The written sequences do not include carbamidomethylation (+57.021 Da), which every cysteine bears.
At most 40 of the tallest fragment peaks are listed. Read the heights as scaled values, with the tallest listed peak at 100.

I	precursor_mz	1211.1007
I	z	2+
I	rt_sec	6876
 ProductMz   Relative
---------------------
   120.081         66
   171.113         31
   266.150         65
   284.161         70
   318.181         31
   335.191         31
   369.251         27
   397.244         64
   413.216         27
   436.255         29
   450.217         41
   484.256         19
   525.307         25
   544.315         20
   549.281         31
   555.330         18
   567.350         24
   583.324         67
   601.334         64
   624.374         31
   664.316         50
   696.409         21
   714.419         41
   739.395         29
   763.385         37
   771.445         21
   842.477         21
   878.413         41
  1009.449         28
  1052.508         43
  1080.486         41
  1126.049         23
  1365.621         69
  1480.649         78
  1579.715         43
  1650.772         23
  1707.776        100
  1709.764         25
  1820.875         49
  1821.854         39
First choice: AVFPSVIGAVDGVEAMDVDVDSTK
ID confidence: 0.99
PTMs: none; Formula: C105H169N25O38S; Backbone bonds with an ion: 15 of 23; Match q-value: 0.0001; Order not shown by the fragments: A1-V2, P4-V6, G12-E14, D19-V20, S22-K24
Peak annotations: 1707.776 is y17 | 1480.649 is y14 | 284.161 is int(PSV) | 1365.621 is y13 | 583.324 is b6-H2O | 120.081 is F immonium | 266.150 is int(PSV-H2O) | 397.244 is int(PSVI) | 601.334 is b6 | 664.316 is y6 | 1820.875 is y18 | 1052.508 is y21 2+ | 1579.715 is y15 | 450.217 is y4 | 714.419 is b7 | 878.413 is y8 | 1080.486 is y10 | 763.385 is y7 | 318.181 is b3 | 171.113 is b2 | 335.191 is y3 | 1009.449 is y9 | 525.307 is int(PSVIGA) | 1126.049 is y22 2+ | 1650.772 is y16 | 771.445 is b8 | 696.409 is b7-H2O | 842.477 is b9 | 484.256 is b5-H2O

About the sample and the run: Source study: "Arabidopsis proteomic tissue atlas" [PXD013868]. The origin of the sample is Arabidopsis thaliana. Recorded for this sample: strain: Columbia-0; genotype: wild type. Enzyme used for proteolysis: trypsin. Setup: Q Exactive HF, HCD.